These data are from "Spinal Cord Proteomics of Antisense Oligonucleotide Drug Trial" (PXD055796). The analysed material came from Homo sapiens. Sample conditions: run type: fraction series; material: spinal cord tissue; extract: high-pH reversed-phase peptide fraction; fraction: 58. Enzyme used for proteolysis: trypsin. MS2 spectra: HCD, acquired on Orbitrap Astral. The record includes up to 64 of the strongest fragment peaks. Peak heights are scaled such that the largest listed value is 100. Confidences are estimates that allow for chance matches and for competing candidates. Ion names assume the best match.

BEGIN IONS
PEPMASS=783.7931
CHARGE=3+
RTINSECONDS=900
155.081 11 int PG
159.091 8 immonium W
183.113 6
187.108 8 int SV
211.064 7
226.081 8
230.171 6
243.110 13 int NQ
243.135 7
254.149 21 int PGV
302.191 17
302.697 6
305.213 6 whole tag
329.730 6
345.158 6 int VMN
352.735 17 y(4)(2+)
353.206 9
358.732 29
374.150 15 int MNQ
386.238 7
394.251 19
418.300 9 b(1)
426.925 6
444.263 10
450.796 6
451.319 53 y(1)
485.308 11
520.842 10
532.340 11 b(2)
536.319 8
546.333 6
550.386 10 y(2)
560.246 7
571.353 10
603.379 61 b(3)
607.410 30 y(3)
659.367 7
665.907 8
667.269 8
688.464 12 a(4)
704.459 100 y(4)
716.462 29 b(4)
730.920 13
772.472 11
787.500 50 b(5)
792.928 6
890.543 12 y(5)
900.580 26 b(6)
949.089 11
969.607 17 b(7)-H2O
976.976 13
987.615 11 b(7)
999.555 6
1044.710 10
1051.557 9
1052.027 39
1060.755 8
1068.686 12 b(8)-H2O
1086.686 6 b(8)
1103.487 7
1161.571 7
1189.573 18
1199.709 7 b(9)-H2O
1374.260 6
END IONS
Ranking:
#1 [TMTpro]-LNALAISVMNQWPGVK[TMTpro] [99%]
Modifications: a TMTpro tag on the N-terminus and a TMTpro tag on K16 | Elemental formula: C95[13C]14H179N23[15N]4O27S | Monoisotopic mass: 2348.3536 Da | Precursor error: +1.7 ppm | Share of listed intensity explained: 59% | Cleavages seen: 13 of 15 | Source protein: Sonic hedgehog protein (SHH, Q15465) | Protein positions: 106-121 | Organism: Homo sapiens | Measured neutral mass: 2348.357 Da | Residues the ladder does not order: M9-Q11